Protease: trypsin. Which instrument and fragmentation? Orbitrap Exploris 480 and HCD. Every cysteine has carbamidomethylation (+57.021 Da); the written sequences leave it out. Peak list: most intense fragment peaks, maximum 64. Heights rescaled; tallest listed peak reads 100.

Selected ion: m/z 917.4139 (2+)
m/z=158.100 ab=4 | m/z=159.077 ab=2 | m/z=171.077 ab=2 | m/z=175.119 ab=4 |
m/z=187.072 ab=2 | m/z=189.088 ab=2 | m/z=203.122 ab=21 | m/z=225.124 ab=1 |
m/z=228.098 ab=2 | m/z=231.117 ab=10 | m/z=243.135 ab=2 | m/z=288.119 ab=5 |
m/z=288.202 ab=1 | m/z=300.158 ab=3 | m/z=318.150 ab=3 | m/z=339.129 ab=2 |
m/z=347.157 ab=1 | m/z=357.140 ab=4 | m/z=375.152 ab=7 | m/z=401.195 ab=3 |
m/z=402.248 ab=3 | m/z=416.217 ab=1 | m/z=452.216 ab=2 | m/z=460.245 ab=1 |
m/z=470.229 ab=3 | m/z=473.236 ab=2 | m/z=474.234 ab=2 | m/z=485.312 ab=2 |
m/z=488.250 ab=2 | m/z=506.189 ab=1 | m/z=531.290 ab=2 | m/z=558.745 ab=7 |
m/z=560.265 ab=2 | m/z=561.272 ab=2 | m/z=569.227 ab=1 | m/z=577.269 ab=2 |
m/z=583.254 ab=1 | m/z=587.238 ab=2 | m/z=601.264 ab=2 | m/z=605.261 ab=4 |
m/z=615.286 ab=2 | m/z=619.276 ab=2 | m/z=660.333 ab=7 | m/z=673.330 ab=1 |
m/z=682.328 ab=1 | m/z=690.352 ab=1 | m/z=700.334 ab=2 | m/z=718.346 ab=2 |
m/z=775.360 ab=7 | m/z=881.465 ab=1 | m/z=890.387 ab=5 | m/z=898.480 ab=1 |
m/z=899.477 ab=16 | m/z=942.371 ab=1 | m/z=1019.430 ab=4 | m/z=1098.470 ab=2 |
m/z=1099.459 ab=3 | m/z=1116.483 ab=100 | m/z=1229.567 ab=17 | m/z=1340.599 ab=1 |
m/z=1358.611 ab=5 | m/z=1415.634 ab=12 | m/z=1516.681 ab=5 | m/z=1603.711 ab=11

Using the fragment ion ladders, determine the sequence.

From precursor m/z 917.4139 and charge 2+, the neutral mass comes to 1832.813 Da.

For the y series, read from the C-terminus and start from water plus a proton (19.018):
y1 175.119: +156.101 = R
y2 288.202: +113.083 = L/I
y3 402.248: +114.046 = N
y4 531.290: +129.042 = E
y5 660.333: +129.043 = E
y6 775.360: +115.027 = D
y7 890.387: +115.027 = D
y8 1019.430: +129.043 = E
y9 1116.483: +97.053 = P
y10 1229.567: +113.084 = L/I
y11 1358.611: +129.044 = E
y12 1415.634: +57.023 = G
y13 1516.681: +101.047 = T
y14 1603.711: +87.030 = S
Spacing between the final y ion and MH+: 230.11 = tentatively E + T, or M + V, order unknown

b-ion series, N-terminus onward, starting at 1.007 (a proton):
b2 231.117: +230.110 = tentatively E + T, or M + V, order unknown
b3 318.150: +87.033 = S
b 605.261: +287.111 = tentatively T + W, order unknown
b 718.346: +113.085 = L/I

Sequence with mass gaps: {230.110}STGELPEDDEENLR. Read L as L or I.

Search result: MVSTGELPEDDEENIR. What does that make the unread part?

- MV: calculated 230.109, observed 230.110
Whole peptide: calculated 1832.810 Da, measured 1832.813.

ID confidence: 99%
Interpreted peaks:
  159.08 internal TG
  171.08 internal ST-H2O
  175.12 y1
  187.07 internal GE
  189.09 internal ST
  203.12 a2
  225.12 internal EL-H2O
  231.12 b2
  243.14 internal EL
  288.12 internal TGE
  288.20 y2
  300.16 internal GEL
  318.15 b3
  375.15 internal STGE
  402.25 y3
  531.29 y4
  558.75 y9++
  577.27 a6
  605.26 b6
  615.29 y10++
  660.33 y5
  690.35 a7
  700.33 b7-H2O
  718.35 b7
  775.36 y6
  890.39 y7
  1019.43 y8
  1098.47 y9-H2O
  1099.46 y9-NH3
  1116.48 y9
  1229.57 y10
  1340.60 y11-H2O
  1358.61 y11
  1415.63 y12
  1516.68 y13
  1603.71 y14